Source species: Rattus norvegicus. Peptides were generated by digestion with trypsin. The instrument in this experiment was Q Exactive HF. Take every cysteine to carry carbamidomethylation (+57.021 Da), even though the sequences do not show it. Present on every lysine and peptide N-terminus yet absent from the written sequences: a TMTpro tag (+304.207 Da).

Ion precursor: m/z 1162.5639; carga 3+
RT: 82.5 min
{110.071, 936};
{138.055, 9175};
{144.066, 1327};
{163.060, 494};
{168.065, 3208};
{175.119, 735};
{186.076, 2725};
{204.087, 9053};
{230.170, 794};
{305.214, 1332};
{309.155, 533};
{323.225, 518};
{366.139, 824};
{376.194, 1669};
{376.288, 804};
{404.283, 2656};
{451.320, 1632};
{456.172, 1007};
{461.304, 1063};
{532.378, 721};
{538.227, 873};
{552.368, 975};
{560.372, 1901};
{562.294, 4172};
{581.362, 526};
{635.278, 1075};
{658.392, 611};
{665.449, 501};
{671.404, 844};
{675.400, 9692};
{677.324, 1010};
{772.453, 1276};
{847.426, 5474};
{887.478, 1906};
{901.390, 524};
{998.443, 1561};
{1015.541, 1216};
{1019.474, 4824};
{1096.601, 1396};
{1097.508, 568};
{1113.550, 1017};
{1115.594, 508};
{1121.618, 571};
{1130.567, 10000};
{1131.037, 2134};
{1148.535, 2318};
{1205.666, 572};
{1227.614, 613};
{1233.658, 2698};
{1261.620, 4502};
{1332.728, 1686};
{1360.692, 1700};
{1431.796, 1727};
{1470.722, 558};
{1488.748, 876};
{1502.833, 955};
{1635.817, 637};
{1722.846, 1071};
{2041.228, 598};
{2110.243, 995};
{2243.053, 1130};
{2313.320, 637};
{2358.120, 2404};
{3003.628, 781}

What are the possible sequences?
VGVDPDQDPPPNNDSFQVLQGDGLDSVGGSR 0.99

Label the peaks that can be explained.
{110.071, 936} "?";
{138.055, 9175} "?";
{144.066, 1327} "?";
{163.060, 494} "?";
{168.065, 3208} "?";
{175.119, 735} "y1";
{186.076, 2725} "?";
{204.087, 9053} "?";
{230.170, 794} "?";
{305.214, 1332} "tag ion";
{309.155, 533} "int(PPN)";
{323.225, 518} "?";
{366.139, 824} "?";
{376.194, 1669} "y4";
{376.288, 804} "a1";
{404.283, 2656} "b1";
{451.320, 1632} "?";
{456.172, 1007} "int(DPDQ)";
{461.304, 1063} "b2";
{532.378, 721} "a3";
{538.227, 873} "int(PPNND)";
{552.368, 975} "?";
{560.372, 1901} "b3";
{562.294, 4172} "y6";
{581.362, 526} "?";
{635.278, 1075} "int(PPPNND)";
{658.392, 611} "?";
{665.449, 501} "?";
{671.404, 844} "?";
{675.400, 9692} "b4";
{677.324, 1010} "y7";
{772.453, 1276} "b5";
{847.426, 5474} "y9";
{887.478, 1906} "b6";
{901.390, 524} "?";
{998.443, 1561} "?";
{1015.541, 1216} "b7";
{1019.474, 4824} "y11";
{1096.601, 1396} "?";
{1097.508, 568} "?";
{1113.550, 1017} "?";
{1115.594, 508} "?";
{1121.618, 571} "?";
{1130.567, 10000} "b8";
{1131.037, 2134} "?";
{1148.535, 2318} "?";
{1205.666, 572} "?";
{1227.614, 613} "b9";
{1233.658, 2698} "?";
{1261.620, 4502} "?";
{1332.728, 1686} "?";
{1360.692, 1700} "?";
{1431.796, 1727} "?";
{1470.722, 558} "y15-NH3";
{1488.748, 876} "?";
{1502.833, 955} "?";
{1635.817, 637} "?";
{1722.846, 1071} "?";
{2041.228, 598} "?";
{2110.243, 995} "?";
{2243.053, 1130} "?";
{2313.320, 637} "?";
{2358.120, 2404} "?";
{3003.628, 781} "?"